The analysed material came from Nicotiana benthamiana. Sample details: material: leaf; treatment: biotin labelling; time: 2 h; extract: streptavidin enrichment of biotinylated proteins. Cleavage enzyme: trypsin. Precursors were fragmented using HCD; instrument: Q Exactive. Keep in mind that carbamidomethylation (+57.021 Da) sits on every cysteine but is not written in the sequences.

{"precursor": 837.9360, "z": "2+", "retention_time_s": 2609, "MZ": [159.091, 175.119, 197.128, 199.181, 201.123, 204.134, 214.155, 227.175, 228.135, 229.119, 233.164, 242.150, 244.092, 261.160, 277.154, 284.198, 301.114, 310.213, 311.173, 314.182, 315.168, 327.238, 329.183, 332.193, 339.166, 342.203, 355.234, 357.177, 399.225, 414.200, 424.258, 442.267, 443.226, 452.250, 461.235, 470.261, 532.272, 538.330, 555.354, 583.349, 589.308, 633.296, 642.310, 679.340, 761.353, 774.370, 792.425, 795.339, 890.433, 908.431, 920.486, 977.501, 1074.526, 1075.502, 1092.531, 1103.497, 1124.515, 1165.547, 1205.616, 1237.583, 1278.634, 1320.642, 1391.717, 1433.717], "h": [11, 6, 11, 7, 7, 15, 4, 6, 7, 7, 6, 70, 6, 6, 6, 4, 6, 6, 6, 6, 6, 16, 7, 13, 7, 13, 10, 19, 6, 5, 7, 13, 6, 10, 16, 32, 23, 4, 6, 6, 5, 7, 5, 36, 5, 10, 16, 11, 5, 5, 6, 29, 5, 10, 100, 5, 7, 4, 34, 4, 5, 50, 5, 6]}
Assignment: AGLLDIN(+0.98)GQIFAEQGK
Est. probability: 0.99
Could also be: nothing close
Mods: deamidation on N7; Formula: C74H119N19O25; Precursor error: -3.0 ppm; Intensity explained: 77%; Measured neutral mass: 1673.857 Da
Ion assignments:
| m/z | ion |
|---|---|
| 199.18 | int. LL-CO |
| 201.12 | int. LD-CO |
| 204.13 | y2 |
| 214.16 | a3 |
| 227.18 | int. LL |
| 229.12 | int. LD |
| 233.16 | int. IF-CO |
| 242.15 | b3 |
| 261.16 | int. IF |
| 284.20 | int. GLL |
| 301.11 | int. N(+0.98)GQ |
| 314.18 | y3-H2O |
| 315.17 | y3-NH3 |
| 327.24 | a4 |
| 332.19 | y3 |
| 342.20 | int. LLD |
| 355.23 | b4 |
| 399.23 | int. GLLD |
| 414.20 | int. IN(+0.98)GQ |
| 442.27 | a5 |
| 443.23 | y4-H2O |
| 452.25 | b5-H2O |
| 461.24 | y4 |
| 470.26 | b5 |
| 532.27 | y5 |
| 555.35 | a6 |
| 583.35 | b6 |
| 679.34 | y6 |
| 792.43 | y7 |
| 920.49 | y8 |
| 977.50 | y9 |
| 1074.53 | y10-H2O |
| 1075.50 | y10-NH3 |
| 1092.53 | y10 |
| 1205.62 | y11 |
| 1320.64 | y12 |
| 1433.72 | y13 |